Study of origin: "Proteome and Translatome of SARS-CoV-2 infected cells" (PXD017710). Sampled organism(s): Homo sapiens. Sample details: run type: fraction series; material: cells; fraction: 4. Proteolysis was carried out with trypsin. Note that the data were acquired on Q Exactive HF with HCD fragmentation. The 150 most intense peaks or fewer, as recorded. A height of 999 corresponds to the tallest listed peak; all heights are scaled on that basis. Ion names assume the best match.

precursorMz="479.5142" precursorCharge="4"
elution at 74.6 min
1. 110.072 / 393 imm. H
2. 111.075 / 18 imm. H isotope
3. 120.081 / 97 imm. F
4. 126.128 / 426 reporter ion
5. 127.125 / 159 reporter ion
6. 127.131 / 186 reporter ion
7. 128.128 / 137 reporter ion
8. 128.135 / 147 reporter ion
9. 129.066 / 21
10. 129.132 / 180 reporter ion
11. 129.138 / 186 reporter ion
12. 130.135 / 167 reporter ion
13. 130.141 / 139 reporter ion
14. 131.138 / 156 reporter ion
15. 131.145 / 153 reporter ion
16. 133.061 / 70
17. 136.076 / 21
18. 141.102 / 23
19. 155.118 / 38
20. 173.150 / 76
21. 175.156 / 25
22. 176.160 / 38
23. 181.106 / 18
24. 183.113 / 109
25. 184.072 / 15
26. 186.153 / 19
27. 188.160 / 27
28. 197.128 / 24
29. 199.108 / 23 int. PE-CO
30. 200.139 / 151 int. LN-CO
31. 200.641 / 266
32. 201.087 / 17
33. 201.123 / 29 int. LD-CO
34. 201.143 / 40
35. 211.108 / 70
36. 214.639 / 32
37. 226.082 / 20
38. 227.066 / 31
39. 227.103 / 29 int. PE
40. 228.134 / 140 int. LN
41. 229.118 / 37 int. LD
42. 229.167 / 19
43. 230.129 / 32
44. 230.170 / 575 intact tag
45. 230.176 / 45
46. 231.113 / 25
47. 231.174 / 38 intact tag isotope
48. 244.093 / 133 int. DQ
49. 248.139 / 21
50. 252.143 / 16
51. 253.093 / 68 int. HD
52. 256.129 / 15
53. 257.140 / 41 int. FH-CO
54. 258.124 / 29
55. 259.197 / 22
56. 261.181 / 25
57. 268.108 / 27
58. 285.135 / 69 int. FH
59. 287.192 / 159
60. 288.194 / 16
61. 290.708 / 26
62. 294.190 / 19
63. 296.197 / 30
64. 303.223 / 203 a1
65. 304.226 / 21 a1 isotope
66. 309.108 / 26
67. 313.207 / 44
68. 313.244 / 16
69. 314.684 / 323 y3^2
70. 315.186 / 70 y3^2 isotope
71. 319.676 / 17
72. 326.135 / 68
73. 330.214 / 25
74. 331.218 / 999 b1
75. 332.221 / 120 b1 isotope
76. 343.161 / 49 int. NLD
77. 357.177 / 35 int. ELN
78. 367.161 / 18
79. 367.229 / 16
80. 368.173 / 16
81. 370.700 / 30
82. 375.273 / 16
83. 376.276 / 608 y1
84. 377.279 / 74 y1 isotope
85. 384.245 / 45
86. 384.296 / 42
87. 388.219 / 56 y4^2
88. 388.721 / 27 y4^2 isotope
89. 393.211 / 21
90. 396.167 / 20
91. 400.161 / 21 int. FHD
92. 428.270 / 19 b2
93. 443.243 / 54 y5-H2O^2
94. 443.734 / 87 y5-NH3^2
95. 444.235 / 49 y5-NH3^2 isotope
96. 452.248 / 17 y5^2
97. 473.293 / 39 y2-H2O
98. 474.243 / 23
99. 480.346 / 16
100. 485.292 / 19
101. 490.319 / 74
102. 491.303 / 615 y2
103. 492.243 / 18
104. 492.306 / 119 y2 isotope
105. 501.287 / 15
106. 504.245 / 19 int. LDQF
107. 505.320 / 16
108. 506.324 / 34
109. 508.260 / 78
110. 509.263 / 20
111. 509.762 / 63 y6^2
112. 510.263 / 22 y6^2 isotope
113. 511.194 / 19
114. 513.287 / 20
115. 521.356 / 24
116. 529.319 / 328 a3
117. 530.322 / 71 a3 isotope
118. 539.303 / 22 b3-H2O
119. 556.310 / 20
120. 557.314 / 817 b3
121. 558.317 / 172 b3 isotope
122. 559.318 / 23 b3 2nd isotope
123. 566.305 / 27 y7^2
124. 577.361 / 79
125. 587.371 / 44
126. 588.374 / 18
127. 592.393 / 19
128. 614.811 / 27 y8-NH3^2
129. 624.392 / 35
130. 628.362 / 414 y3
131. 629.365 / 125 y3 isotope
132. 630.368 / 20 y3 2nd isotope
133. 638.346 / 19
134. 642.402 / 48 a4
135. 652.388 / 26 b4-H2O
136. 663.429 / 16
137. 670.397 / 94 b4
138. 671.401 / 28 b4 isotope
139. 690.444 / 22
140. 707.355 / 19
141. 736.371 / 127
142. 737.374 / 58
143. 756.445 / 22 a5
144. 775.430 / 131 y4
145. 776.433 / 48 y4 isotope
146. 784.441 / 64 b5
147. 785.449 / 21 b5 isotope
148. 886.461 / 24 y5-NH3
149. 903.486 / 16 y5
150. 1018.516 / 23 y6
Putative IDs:
1) (+229.16)-TPELNLDQFHDK(+229.16) (prob. 0.99)
Modified residues: a TMT 6/10/11-plex tag on the N-terminus and a TMT 6/10/11-plex tag on K12
Formula: C80[13C]8H137N19[15N]2O26
Monoisotopic mass: 1914.0253 Da
Precursor mass error: +1.3 ppm
Share of listed intensity explained: 78%
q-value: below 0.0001
Species: Homo sapiens
Measured neutral mass: 1914.028 Da
Order not fixed by the main ion series: none